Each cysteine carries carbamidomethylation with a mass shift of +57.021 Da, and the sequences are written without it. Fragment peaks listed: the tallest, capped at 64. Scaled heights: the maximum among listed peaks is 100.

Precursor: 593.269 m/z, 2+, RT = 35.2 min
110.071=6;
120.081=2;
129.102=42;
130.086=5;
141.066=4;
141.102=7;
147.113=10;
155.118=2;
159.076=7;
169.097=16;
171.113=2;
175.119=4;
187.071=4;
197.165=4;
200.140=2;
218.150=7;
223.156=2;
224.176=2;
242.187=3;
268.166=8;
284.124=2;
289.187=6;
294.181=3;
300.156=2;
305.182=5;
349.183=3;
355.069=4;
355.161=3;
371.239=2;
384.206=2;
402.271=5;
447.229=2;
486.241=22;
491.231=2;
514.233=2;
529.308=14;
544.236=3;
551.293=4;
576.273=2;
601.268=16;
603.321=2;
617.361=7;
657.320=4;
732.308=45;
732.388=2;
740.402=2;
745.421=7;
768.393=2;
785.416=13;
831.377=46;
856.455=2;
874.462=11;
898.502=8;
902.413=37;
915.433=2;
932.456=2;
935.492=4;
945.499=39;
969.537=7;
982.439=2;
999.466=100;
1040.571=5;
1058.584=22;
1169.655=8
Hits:
1) GEPAVMDHSSR - 0.99
Modifications: none | Formula: C47H76N16O18S | Explained intensity: 54% | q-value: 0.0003 | Measured neutral mass: 1184.523 Da
Assigned peaks: y1 at 175.119, y3 at 349.183, y4 at 486.241, y5 at 601.268, y6 at 732.308, y7 at 831.377, y8 at 902.413, y9 at 999.466, b2 at 187.071, b3 at 284.124, b4 at 355.161, y9-NH3 at 982.439, y9-H2O 2+ at 491.231, a2 at 159.076, PA-CO internal at 141.102, PA internal at 169.097, AV internal at 171.113, PAV internal at 268.166, PAVMD internal at 514.233, imm. H at 110.071
Looks chimeric with: KLAEQSQIAAK (2+, m/z 593.84): y1 at 147.113, y2 at 218.150, b2 at 242.187, y3 at 289.187, y4 at 402.271, y6 at 617.361, y7 at 745.421, b7 at 785.416, y8 at 874.462, b8 at 898.502, y9 at 945.499, b9 at 969.537, b10 at 1040.571, y10 at 1058.584

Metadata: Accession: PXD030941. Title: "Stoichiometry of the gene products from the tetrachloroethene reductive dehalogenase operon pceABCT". Proteolytic enzyme: trypsin. Recorded on Orbitrap Exploris 480.